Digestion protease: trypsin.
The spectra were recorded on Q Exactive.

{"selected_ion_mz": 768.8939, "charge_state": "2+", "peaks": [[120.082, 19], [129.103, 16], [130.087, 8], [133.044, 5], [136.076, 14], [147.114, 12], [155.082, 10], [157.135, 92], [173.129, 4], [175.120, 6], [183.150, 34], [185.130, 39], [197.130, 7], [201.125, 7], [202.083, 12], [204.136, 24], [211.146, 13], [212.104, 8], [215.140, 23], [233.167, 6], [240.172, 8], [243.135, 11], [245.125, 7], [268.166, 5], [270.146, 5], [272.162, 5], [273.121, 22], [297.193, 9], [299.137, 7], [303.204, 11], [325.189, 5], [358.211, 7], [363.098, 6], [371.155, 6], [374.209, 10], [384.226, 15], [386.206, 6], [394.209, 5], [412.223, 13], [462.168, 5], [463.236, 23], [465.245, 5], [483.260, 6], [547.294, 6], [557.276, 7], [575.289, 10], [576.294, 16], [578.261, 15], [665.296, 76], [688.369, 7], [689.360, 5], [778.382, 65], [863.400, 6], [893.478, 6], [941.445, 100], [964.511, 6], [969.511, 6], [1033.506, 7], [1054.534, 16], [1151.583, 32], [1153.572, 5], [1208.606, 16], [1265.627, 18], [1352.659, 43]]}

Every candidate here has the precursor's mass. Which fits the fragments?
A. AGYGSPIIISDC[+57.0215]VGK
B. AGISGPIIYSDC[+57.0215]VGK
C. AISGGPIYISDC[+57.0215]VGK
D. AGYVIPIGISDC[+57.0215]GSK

Best fit: C

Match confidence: high, 99%
Annotated peaks:
y1-H2O: 129.103
y1-NH3: 130.087
immonium C(cam): 133.044
immonium Y: 136.076
y1: 147.114
GP internal: 155.082
a2: 157.135
IS-CO internal: 173.129
PI-CO internal: 183.150
b2: 185.130
IS internal: 201.125
SGG internal: 202.083
y2: 204.136
PI internal: 211.146
GGP internal: 212.104
GPI internal: 268.166
b3: 272.162
SGGP internal: 299.137
y3: 303.204
GGPI internal: 325.189
a5: 358.211
SDC[+57.0215] internal: 363.098
PIY internal: 374.209
b5: 386.206
SDC[+57.0215]V internal: 462.168
y4: 463.236
b6-H2O: 465.245
b6: 483.260
y10 2+: 576.294
y5: 578.261
y6: 665.296
y7: 778.382
y8: 941.445
y9: 1054.534
y10: 1151.583
y11: 1208.606
y12: 1265.627
y13: 1352.659